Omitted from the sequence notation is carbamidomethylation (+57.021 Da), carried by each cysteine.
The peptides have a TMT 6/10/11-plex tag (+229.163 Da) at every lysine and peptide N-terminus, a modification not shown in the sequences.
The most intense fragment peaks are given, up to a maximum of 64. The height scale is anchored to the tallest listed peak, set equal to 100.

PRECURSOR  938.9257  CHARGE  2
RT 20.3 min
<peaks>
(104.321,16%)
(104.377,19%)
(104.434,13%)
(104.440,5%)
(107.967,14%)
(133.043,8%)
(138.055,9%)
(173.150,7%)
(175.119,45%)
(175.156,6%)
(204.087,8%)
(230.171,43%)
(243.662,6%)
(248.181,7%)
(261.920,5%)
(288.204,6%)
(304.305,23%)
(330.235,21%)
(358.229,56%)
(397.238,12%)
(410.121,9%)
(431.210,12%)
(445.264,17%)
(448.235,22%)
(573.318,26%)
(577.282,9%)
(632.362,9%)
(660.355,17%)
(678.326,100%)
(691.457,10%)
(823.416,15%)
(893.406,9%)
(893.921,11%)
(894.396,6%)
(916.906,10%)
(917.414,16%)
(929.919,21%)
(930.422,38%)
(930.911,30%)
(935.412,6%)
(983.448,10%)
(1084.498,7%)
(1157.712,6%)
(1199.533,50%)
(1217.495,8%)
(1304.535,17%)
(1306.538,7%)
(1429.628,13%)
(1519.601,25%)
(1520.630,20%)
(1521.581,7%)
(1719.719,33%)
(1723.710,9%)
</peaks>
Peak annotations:
m/z 133.043: imm C(cam)
m/z 175.119: y1
m/z 230.171: intact tag
m/z 288.204: y2
m/z 330.235: a1
m/z 358.229: b1
m/z 431.210: y3-NH3
m/z 445.264: b2
m/z 448.235: y3
m/z 573.318: b3
m/z 577.282: y4
m/z 632.362: a4
m/z 660.355: b4
m/z 678.326: y5
m/z 823.416: b5
m/z 894.396: y7
m/z 929.919: prec-H2O(2+)
m/z 930.422: prec-NH3(2+)
m/z 983.448: b6
m/z 1084.498: b7
m/z 1199.533: b8
m/z 1217.495: y9
m/z 1304.535: y10
m/z 1429.628: b10
m/z 1519.601: y12
Proposed sequence: QSQSYCTDTECLR (99%)
Mods: only the fixed ones | Cleavages seen: 12 of 12 | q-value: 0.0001 | Source protein: Small integral membrane protein 14 (Smim14, Q498C7) | Protein's organism: Rattus norvegicus | Residues the ladder does not order: none

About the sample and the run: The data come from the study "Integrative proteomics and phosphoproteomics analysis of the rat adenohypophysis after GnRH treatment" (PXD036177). The sample was prepared from Rattus norvegicus. Conditions of this sample: material: adenohypophysis; multiplexed conditions: negative control and GnRH (gonadorelin) treated. Digestion protease: trypsin. The peptide ions were fragmented by HCD; the mass spectrometer was Q Exactive HF.